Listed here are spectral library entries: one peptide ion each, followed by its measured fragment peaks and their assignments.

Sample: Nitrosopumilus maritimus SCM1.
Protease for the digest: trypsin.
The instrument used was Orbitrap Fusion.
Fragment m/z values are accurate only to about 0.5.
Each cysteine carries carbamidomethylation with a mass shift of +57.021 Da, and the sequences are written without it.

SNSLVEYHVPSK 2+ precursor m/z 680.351
129.1 (17) y_1-H2O
147.1 (15) y_1
157.1 (11)
185.1 (13) b_2-NH3
201.1 (15)
202.1 (37) b_2
229.1 (8)
234.2 (10) y_2
261.1 (10) a_3
271.1 (40) b_3-H2O
272.2 (13)
285.2 (12)
289.1 (41) b_3
331.3 (100) y_3
332.2 (15)
357.2 (18)
384.2 (23) b_4-H2O
385.2 (11)
400.3 (15)
402.2 (18) b_4
430.3 (44) y_4
463.3 (10)
501.3 (10) b_5
529.3 (35)
530.4 (8)
562.3 (9)
567.3 (13) y_5
579.9 (11) y_10^2
600.4 (11)
628.4 (34)
629.4 (11)
642.3 (11)
670.9 (21)
671.4 (25) prec-H2O^2
671.9 (16)
672.4 (9)
721.4 (12)
729.4 (8)
730.5 (19) y_6
741.4 (8)
774.4 (10)
777.5 (9)
828.4 (17)
829.4 (19)
852.4 (8)
859.4 (51) y_7
860.5 (24) y_7+i
902.5 (14) a_8
930.5 (14) b_8
931.5 (8) b_8+i
958.5 (43) y_8
959.5 (30) y_8+i
960.5 (9)
961.5 (12)
1002.5 (14)
1029.5 (29) b_9
1030.6 (11) b_9+i
1071.6 (21) y_9
1072.6 (13) y_9+i
1074.6 (13)
1132.6 (12)
1158.7 (13) y_10
1159.7 (9) y_10+i
1247.6 (9)
Estimated probability: 99%

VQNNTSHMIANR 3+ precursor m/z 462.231
129.2 (50)
130.2 (16)
147.2 (23)
175.2 (28) y_1
194.1 (13)
195.2 (15)
211.2 (30) b_2-NH3
212.1 (15)
226.2 (19)
228.2 (30) b_2
229.2 (29)
289.3 (13) y_2
341.2 (40)
359.1 (50)
360.3 (67) y_3
361.2 (13) y_3+i
369.8 (25)
370.2 (13)
371.3 (32) y_6^2
371.8 (15)
414.8 (17) y_7^2
415.3 (19)
417.4 (13)
423.2 (26)
423.7 (28)
429.2 (56)
441.3 (19)
445.2 (14)
456.4 (17)
465.3 (23) y_8^2
473.4 (90) y_4
474.4 (20) y_4+i
504.3 (19) b_9-H2O^2
505.4 (12)
522.3 (21) y_9^2
522.9 (15)
554.3 (14)
560.4 (15)
562.3 (19)
562.8 (12)
570.8 (34)
571.4 (27)
579.3 (59) y_10^2
579.8 (49)
580.4 (17)
604.4 (97) y_5
605.4 (35) y_5+i
625.4 (12)
625.8 (12)
626.3 (26) b_6-H2O
626.8 (13)
634.3 (30)
634.9 (100)
635.3 (76)
635.8 (27)
643.4 (18) y_11^2
643.9 (13)
741.4 (51) y_6
742.4 (25) y_6+i
786.4 (14)
828.5 (55) y_7
829.5 (27) y_7+i
929.5 (23) y_8
930.5 (17) y_8+i
Estimated probability: 99%